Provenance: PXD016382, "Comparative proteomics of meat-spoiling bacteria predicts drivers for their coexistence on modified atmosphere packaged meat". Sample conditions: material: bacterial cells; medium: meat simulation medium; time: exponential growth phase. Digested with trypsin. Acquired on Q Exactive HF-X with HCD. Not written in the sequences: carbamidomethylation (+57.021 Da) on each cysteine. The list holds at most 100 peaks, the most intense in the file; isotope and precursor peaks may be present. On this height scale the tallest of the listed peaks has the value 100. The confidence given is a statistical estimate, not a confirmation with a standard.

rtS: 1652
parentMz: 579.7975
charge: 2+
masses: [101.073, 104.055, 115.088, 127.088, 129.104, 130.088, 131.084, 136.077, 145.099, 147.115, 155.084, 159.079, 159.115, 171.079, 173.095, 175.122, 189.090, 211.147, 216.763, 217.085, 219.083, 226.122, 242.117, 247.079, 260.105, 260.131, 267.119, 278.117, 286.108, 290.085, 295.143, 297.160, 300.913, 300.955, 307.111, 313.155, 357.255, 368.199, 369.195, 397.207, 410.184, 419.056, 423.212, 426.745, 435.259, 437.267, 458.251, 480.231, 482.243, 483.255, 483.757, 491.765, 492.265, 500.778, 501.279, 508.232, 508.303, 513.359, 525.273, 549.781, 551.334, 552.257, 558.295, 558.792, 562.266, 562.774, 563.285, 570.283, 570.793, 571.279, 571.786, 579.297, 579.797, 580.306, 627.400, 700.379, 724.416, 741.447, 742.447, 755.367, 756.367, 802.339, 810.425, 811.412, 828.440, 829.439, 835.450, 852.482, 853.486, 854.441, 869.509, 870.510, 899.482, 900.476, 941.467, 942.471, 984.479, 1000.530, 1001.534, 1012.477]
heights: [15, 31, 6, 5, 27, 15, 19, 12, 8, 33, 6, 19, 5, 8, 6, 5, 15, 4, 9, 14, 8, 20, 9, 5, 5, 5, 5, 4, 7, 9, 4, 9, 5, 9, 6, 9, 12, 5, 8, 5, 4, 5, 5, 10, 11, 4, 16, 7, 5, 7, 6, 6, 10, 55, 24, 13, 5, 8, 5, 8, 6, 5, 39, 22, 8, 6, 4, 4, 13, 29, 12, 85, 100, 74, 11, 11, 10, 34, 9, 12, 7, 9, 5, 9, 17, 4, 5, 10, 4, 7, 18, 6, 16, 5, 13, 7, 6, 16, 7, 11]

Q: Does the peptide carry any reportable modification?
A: Yes; carbamylation on the N-terminus.

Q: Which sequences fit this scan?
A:
1. [+43.0058]-DMQNNRPIK | 0.85
2. something else | 0.15

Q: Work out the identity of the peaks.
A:
ion	m/z
y1 +K	147.115
y3 +PI	357.255
y4 +R	513.359
y5 +N	627.400
y6 +N	741.447
y7 +Q	869.509
y7++	435.259
y8++ +M	500.778
b2 +[+43.0058]-DM	290.085
b6	802.339
b8 +PI	1012.477
y1-H2O	129.104
y1-NH3	130.088
y6-NH3	724.416
y7-NH3	852.482
y7-NH3++	426.745
y8-NH3++	492.265
a8	984.479
parent-H2O++	570.793
parent-NH3++	571.279
parent++	579.797
immonium Q	101.073
immonium M	104.055
y8++ M+1	501.279
parent-NH3++ M+1	571.786
y6 M+1	742.447
y7-NH3 M+1	853.486
y7 M+1	870.510

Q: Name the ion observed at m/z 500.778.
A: Peak at m/z 500.778, assigned y8++: the last 8 residues (MQNNRPIK), charge 2+.

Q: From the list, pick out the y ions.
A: y1, y3, y4, y5, y6, y7 and y8.